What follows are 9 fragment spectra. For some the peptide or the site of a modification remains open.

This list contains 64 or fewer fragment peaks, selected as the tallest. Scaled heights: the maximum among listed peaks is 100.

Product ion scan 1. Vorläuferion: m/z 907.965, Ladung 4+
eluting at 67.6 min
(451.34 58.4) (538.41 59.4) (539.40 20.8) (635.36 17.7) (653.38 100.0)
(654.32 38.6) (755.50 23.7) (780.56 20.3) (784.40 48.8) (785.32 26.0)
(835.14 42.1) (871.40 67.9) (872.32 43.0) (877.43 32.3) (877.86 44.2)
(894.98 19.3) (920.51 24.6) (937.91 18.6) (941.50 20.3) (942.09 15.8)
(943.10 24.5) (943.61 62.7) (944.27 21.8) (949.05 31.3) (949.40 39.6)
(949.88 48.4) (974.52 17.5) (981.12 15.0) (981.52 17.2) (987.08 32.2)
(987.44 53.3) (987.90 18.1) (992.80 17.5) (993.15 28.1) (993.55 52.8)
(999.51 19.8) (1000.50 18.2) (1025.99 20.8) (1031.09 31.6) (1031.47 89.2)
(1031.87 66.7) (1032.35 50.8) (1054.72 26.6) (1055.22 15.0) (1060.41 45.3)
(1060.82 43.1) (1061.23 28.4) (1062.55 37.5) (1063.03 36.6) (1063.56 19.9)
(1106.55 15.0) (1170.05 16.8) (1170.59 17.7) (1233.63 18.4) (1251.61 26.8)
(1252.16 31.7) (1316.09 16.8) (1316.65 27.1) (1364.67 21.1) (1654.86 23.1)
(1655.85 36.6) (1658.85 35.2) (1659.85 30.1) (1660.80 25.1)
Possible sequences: {"TGEEDK[TMTpro]K[TMTpro]INEELESQYQQSMDSK[TMTpro]": "99%"}
Chemical formula: C135[13C]21H253N33[15N]6O56S
Explained intensity: 47%
Bonds covered: 12 of 22
Fragment annotation: 451.34 y1; 538.41 y2; 653.38 y3; 784.40 y4; 871.40 y5; 999.51 y6; 1060.82 y15++; 755.50 b8++; 941.50 b11++; 1062.55 b13++; 1106.55 b14++; 1170.05 b15++; 780.56 b15+++; 1251.61 b16++; 835.14 b16+++; 1316.09 b17++; 920.51 b18+++; 949.40 b19+++; 993.15 b20+++; 1031.47 b21+++; 635.36 y3-H2O; 981.52 y6-H2O; 877.43 b17+++ or b10++; 539.40 y2 13C; 654.32 y3 13C; 785.32 y4 13C; 872.32 y5 13C

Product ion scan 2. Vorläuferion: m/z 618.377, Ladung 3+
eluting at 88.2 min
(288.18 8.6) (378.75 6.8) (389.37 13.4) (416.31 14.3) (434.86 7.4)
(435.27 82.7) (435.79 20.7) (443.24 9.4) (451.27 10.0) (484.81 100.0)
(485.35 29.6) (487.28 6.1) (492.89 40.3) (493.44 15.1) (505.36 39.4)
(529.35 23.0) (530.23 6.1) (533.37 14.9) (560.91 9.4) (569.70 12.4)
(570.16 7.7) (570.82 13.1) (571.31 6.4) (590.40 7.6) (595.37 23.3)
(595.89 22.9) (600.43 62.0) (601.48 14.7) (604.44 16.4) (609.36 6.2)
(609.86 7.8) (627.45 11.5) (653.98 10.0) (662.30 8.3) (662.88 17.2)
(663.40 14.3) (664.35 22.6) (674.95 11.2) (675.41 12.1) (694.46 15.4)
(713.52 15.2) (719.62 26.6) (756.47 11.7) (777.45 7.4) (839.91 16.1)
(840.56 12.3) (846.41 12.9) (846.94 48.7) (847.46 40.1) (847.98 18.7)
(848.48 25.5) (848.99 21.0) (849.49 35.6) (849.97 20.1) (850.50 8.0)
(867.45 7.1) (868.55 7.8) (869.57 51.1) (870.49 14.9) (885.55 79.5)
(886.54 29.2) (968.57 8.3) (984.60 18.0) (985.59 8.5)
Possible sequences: {"[TMTpro]-SIPPGLVN[Deamidated]GLALQLR": "95%"}
Chemical formula: C78[13C]7H146N20[15N]2O23
Explained intensity: 51%
Bonds covered: 9 of 14
Fragment annotation: 288.18 y2; 416.31 y3; 529.35 y4; 600.43 y5; 713.52 y6; 885.55 y8; 443.24 y8++; 984.60 y9; 492.89 y9++; 674.95 y13++; 505.36 b2; 756.47 b5; 378.75 b5++; 869.57 b6; 968.57 b7; 484.81 b7++; 570.82 b9++; 627.45 b10++; 662.88 b11++; 719.62 b12++; 868.55 y8-NH3; 487.28 b2-H2O; 533.37 b8-H2O++; 653.98 b11-H2O++; 530.23 y4 13C; 601.48 y5 13C; 870.49 b6 13C; 886.54 y8 13C; 985.59 y9 13C

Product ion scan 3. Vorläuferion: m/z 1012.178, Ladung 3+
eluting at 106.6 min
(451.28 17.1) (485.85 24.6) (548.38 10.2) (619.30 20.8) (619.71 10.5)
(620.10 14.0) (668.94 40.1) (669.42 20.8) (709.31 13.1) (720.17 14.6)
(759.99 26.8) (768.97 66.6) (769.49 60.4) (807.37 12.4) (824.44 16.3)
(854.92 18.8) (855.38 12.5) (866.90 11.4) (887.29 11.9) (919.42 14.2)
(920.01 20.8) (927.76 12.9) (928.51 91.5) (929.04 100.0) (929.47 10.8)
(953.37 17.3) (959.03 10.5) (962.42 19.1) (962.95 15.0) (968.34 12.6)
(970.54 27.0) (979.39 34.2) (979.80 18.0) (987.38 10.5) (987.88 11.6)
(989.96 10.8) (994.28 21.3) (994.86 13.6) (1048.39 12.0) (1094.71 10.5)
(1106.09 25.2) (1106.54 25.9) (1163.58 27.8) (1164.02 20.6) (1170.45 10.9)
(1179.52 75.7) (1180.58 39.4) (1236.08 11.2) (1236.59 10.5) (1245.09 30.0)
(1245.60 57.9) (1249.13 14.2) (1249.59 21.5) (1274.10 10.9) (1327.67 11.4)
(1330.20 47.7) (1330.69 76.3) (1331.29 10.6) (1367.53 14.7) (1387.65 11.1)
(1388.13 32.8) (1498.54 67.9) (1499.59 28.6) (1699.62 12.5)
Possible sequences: {"YGAFVK[TMTpro]PAVVTVGDFPEEDYGLDEI": "99%"}
Chemical formula: C135[13C]7H209N27[15N]2O44
Explained intensity: 50%
Bonds covered: 14 of 24
Fragment annotation: 709.31 y6; 824.44 y7; 953.37 y8; 1179.52 y10; 1498.54 y13; 1249.59 y20++; 970.54 b6; 485.85 b6++; 619.30 b9++; 668.94 b10++; 768.97 b12++; 854.92 b14++; 928.51 b15++; 1106.54 b18++; 1163.58 b19++; 1245.60 b20++; 1274.10 b21++; 1330.20 b22++; 1388.13 b23++; 759.99 b12-H2O++; 1236.08 b20-H2O++; 1180.58 y10 13C; 1499.59 y13 13C

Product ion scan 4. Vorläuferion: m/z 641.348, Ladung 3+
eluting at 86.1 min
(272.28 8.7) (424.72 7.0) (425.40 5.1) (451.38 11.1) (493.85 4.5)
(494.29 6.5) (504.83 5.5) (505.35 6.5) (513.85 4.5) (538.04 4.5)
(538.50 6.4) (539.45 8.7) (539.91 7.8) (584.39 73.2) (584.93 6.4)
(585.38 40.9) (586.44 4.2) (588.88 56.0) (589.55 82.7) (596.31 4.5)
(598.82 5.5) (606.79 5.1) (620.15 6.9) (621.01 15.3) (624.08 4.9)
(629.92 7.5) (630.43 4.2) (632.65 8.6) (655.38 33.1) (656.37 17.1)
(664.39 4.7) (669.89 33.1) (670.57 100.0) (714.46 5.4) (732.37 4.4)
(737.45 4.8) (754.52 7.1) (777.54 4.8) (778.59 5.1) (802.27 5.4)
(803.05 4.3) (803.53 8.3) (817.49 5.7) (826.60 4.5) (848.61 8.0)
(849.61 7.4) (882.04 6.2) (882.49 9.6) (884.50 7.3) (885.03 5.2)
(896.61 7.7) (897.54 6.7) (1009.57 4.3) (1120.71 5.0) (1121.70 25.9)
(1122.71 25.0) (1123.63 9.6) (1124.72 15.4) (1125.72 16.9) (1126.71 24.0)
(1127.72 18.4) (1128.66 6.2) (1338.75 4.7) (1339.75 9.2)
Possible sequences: {"[TMTpro]-LVFLAC[Carbamidomethyl]C[Carbamidomethyl]VAPTNPR": "99%"}
Chemical formula: C79[13C]7H141N21[15N]2O22S2
Explained intensity: 26%
Bonds covered: 7 of 13
Fragment annotation: 272.28 y2; 584.39 y5; 655.38 y6; 754.52 y7; 538.04 y9++; 629.92 y11++; 664.39 b3; 777.54 b4; 848.61 b5; 584.93 b7++; 1338.75 b9; 669.89 b9++; 621.01 y11-H2O++; 656.37 y6 13C

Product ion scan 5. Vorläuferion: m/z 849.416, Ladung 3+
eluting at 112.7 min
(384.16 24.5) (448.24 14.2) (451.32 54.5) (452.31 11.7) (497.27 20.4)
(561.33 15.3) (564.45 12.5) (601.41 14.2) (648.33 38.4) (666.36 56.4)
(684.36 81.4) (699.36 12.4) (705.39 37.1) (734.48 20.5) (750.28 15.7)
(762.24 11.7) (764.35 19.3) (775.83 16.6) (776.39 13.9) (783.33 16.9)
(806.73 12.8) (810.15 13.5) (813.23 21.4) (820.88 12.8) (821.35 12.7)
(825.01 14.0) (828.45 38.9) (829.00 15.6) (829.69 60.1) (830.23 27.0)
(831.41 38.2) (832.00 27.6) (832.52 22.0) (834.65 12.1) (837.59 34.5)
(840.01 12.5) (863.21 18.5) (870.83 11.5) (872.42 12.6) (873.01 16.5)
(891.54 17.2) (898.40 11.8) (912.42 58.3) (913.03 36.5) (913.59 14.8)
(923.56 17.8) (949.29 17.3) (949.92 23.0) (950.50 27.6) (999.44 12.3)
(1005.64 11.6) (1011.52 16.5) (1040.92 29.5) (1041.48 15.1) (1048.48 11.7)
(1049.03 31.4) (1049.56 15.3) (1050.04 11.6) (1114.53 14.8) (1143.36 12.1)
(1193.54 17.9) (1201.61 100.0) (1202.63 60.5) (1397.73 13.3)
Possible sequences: {"[TMTpro]-TT[Phospho]PVDLC[Carbamidomethyl]LLEESVGSLEGSR": "90%", "[TMTpro]-T[Phospho]TPVDLC[Carbamidomethyl]LLEESVGSLEGSR": "5%"}
The fragments leave the site open.
Chemical formula: C98[13C]7H178N25[15N]2O41PS
Explained intensity: 32%
Bonds covered: 13 of 19
Fragment annotation, assuming the first: 448.24 y4; 561.33 y5; 648.33 y6; 705.39 y7; 891.54 y9; 825.01 y15++; 684.36 b3; 783.33 b4; 898.40 b5; 1011.52 b6; 1397.73 b9; 764.35 b10++; 828.45 b11++; 949.92 b14++; 1114.53 b17++; 1143.36 b18++; 666.36 b3-H2O; 912.42 b13-H2O++

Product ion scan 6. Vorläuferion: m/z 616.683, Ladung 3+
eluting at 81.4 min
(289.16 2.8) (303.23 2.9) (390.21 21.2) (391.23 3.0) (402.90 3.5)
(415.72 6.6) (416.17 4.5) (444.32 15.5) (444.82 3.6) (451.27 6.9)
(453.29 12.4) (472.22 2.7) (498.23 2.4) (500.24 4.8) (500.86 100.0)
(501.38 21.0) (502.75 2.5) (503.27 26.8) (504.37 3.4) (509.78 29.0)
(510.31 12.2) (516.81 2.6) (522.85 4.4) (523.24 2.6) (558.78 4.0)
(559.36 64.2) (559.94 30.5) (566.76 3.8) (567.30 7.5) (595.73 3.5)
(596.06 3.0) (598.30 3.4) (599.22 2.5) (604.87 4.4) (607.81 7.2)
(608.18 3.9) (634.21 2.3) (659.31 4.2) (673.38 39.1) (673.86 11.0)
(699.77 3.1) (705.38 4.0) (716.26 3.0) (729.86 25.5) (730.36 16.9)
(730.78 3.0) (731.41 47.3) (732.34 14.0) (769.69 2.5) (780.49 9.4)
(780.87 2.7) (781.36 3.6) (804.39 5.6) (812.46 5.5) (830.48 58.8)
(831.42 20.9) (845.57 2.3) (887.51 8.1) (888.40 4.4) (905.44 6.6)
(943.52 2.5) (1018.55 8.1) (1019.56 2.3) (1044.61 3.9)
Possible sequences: {"[TMTpro]-GVDEVTIVN[Deamidated]ILTNR": "90%"}
Chemical formula: C74[13C]7H139N19[15N]2O27
Explained intensity: 73%
Bonds covered: 8 of 13
Fragment annotation: 289.16 y2; 390.21 y3; 503.27 y4; 731.41 y6; 830.48 y7; 415.72 y7++; 943.52 y8; 1044.61 y9; 522.85 y9++; 705.38 b4; 804.39 b5; 905.44 b6; 453.29 b6++; 1018.55 b7; 509.78 b7++; 559.36 b8++; 673.38 b10++; 729.86 b11++; 780.49 b12++; 887.51 b6-H2O; 500.86 b7-H2O++; 444.32 b2-NH3 or b6-H2O++; 391.23 y3 13C; 504.37 y4 13C; 732.34 y6 13C; 831.42 y7 13C; 888.40 b6-H2O 13C; 1019.56 b7 13C

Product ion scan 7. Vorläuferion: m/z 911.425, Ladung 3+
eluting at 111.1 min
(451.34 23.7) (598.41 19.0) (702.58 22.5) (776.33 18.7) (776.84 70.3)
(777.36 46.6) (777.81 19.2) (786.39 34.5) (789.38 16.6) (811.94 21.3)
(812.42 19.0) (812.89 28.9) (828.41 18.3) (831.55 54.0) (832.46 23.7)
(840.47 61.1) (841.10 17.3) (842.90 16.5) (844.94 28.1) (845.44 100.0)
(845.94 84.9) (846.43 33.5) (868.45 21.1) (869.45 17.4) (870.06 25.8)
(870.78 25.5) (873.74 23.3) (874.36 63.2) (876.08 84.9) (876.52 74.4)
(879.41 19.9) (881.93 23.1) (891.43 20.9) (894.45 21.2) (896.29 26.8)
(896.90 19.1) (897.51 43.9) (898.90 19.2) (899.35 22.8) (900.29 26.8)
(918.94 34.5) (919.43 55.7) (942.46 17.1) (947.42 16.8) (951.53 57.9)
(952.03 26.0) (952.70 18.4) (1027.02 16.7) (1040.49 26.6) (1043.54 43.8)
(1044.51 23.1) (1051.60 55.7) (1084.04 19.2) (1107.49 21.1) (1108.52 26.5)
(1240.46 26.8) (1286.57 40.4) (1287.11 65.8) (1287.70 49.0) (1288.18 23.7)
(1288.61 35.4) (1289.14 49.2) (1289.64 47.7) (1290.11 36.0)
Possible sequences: {"[TMTpro]-VYINYYDMN[Deamidated]AANVGWNNSTFA": "25%", "[TMTpro]-VYIN[Deamidated]YYDMNAANVGWNNSTFA": "20%", "[TMTpro]-VYINYYDMNAAN[Deamidated]VGWNNSTFA": "10%"}
The fragments leave the site open.
Fragment annotation, assuming the first: 896.29 y8; 776.84 b10++; 812.89 b11++; 919.43 b13++; 947.42 b14++; 1040.49 b15++

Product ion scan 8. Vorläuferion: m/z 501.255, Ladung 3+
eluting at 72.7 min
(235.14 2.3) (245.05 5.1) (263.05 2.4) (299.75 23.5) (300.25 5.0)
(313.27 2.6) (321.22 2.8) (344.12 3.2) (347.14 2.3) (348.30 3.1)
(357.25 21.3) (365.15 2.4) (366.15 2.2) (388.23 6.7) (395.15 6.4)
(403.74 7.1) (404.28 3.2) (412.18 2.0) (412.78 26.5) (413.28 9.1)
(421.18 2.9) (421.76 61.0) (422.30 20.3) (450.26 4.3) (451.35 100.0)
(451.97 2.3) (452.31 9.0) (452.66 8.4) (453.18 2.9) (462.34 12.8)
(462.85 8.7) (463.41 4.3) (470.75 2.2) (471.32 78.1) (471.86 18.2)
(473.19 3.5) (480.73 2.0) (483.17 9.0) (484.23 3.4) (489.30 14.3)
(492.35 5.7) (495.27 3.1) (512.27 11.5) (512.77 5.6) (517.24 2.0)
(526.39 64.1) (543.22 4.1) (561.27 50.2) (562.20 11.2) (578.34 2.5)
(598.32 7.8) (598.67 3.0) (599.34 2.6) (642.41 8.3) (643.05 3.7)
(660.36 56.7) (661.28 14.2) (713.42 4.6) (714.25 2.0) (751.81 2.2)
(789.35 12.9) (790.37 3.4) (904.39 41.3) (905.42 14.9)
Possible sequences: {"SMQDVVEDFK[TMTpro]": "99%"}
Chemical formula: C59[13C]7H105N13[15N]2O22S
Explained intensity: 72%
Bonds covered: 7 of 9
Fragment annotation: 451.35 y1; 598.32 y2; 299.75 y2++; 713.42 y3; 357.25 y3++; 421.76 y4++; 471.32 y5++; 578.34 y7++; 642.41 y8++; 347.14 b3; 561.27 b5; 660.36 b6; 789.35 b7; 904.39 b8; 452.66 b8++; 526.39 b9++; 543.22 b5-H2O; 462.34 b4 or y5-H2O++; 562.20 b5 13C; 661.28 b6 13C; 714.25 y3 13C; 790.37 b7 13C; 905.42 b8 13C

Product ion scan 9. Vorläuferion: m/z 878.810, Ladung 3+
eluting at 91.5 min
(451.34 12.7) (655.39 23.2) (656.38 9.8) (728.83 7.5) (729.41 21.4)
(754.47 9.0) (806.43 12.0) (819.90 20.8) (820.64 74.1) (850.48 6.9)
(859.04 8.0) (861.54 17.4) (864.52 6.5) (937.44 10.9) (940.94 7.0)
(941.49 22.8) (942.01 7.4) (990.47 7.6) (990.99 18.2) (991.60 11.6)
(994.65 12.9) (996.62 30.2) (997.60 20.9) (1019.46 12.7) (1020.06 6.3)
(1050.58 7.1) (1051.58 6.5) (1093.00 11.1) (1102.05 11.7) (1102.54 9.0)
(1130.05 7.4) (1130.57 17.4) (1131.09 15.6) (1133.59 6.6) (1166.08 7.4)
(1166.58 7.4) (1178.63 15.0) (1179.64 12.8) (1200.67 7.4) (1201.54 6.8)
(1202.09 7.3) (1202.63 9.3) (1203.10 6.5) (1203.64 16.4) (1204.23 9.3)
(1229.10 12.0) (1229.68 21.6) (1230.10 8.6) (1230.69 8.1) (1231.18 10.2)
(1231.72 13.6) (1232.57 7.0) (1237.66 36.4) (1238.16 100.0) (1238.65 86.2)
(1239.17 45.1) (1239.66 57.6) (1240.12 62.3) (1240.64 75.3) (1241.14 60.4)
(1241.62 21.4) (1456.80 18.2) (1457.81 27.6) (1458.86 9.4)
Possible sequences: {"[TMTpro]-AGGSASAMLQPLLDNQVGFK[TMTpro] and a sodium ion in place of a proton (+21.982 Da), position not fixed by the fragments": "40%"}
Fragment annotation: 451.34 y1; 655.39 y3; 754.47 y4; 996.62 y6; 1133.59 y7; 1456.80 y10; 729.41 y10++; 1102.05 y18++; 1130.57 y19++; 806.43 b7; 937.44 b8; 1050.58 b9; 1178.63 b10; 819.90 b14++; 940.94 b16++; 990.99 b17++; 1019.46 b18++; 864.52 y5-H2O; 1229.68 y8-NH3; 656.38 y3 13C; 997.60 y6 13C; 1179.64 b10 13C

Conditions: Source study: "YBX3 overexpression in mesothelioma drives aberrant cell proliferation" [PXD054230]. The sample is from Homo sapiens. The proteins were cleaved with trypsin. Acquisition: CID on Orbitrap Fusion Lumos. Fragments were measured at unit resolution, so match them within 0.5 m/z.